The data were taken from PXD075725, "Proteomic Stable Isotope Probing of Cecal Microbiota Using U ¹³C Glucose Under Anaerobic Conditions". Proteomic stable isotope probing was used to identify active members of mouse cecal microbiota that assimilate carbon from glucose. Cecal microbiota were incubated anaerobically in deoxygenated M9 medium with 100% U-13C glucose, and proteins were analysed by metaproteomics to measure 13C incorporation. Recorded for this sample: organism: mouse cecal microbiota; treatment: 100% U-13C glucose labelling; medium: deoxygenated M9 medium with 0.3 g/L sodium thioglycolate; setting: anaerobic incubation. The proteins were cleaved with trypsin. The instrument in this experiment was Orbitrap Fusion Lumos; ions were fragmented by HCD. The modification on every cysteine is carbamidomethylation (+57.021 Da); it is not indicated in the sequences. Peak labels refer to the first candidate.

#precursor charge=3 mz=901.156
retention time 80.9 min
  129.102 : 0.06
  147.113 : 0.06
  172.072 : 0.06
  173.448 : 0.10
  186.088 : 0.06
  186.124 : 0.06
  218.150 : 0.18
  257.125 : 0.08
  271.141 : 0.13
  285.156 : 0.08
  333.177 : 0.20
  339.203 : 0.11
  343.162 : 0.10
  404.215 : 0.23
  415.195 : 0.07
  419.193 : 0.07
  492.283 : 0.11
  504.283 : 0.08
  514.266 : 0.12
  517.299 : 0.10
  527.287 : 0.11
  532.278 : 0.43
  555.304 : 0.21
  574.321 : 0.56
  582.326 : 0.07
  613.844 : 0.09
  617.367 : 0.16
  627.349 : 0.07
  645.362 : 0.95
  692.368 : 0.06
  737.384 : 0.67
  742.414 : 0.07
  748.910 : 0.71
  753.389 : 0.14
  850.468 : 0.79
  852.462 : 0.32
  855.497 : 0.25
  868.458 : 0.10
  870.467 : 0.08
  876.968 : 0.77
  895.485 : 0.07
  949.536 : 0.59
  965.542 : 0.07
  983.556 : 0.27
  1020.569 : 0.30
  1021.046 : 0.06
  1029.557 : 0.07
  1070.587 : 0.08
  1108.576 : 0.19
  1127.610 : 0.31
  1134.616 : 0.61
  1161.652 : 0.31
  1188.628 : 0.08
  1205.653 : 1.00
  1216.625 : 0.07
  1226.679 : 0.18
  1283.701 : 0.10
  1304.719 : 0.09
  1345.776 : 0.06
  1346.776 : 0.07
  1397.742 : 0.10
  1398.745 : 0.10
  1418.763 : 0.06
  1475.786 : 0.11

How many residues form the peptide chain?
27 residues.

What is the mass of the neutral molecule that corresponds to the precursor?
2700.446 Da, where the mass equals 3 times (m/z − 1.00728).

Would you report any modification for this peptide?
No modifications to list.

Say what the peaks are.
129.10 [y1-H2O], 147.11 [y1], 172.07 [internal GN], 186.09 [internal AN], 218.15 [y2], 257.13 [internal ANA], 271.14 [internal VGN], 285.16 [internal NVA], 333.18 [y3], 339.20 [internal PIQ], 404.22 [y4], 419.19 [internal PSSF], 504.28 [a5], 514.27 [b5-H2O], 517.30 [y5], 532.28 [b5], 574.32 [y6], 582.33 [internal PIQSGV], 617.37 [a6], 627.35 [b6-H2O], 645.36 [b6], 737.38 [y7], 742.41 [b7], 850.47 [y8], 855.50 [b8], 895.49 [prec-NH3 3+], 949.54 [y9], 965.54 [b9-H2O], 983.56 [b9], 1020.57 [y10], 1070.59 [b10], 1127.61 [b11], 1134.62 [y11], 1188.63 [y12-NH3], 1205.65 [y12], 1226.68 [b12], 1283.70 [b13], 1304.72 [y13], 1397.74 [b14], 1398.75 [b14 13C], 1418.76 [y14], 1475.79 [y15]

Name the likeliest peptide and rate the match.
IPSSFLPIQSGVGNVANAVLYGLADAK, probability 0.95

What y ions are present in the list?
y1, y2, y3, y4, y5, y6, y7, y8, y9, y10, y11, y12, y13, y14 and y15.

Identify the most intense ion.
The ion at m/z 1205.653 is y12, corresponding to the last 12 residues (ANAVLYGLADAK), charge 1+.

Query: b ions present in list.
b5, b6, b7, b8, b9, b10, b11, b12, b13 and b14.

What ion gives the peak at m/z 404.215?
m/z 404.215 is due to y4, that is, the last 4 residues (ADAK), charge 1+.